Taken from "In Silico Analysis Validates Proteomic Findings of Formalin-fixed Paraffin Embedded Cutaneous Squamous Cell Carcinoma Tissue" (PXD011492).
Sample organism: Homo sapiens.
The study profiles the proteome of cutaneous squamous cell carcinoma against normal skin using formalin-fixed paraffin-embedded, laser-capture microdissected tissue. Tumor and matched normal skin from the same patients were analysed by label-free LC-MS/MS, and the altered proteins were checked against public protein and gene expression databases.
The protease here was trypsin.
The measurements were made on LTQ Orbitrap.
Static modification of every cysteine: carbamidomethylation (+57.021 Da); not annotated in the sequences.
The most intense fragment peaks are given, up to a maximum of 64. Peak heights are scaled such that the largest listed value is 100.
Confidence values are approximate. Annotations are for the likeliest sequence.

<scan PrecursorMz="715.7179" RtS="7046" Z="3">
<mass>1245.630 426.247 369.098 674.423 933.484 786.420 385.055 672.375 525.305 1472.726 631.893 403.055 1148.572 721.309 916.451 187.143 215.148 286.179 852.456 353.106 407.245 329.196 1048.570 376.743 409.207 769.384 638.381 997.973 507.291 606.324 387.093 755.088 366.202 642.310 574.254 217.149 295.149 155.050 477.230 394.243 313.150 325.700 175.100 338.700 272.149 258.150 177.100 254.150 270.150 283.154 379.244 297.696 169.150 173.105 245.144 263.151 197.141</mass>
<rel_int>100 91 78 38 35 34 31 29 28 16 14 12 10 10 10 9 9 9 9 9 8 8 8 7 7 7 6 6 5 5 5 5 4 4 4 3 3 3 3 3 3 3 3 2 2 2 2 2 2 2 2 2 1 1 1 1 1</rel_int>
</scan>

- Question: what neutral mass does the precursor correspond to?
  2144.132 Da, from (m/z − 1.00728) × 3.

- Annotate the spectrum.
  329.196: y3+ +PGR
426.247: y4+ +P
525.305: y5+ +V
672.375: y6+ +F
786.420: y7+ +N
933.484: y8+ +F
1148.572: y10+ +SQ
1245.630: y11+ +P
852.456: y15++
286.179: b3+ +TLA
769.384: y7-NH3+
916.451: y8-NH3+
1472.726: y13-NH3+
638.381: b7-H2O+
187.143: a2+
313.150: int PSQ
574.254: int PSQFN

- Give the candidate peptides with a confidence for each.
  TLAVGTLPFPSQFNFVPPGR (firm, 99%)

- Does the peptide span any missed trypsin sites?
  No missed cleavages.

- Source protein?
  Chymase (CMA1, P23946), residues 123 to 142.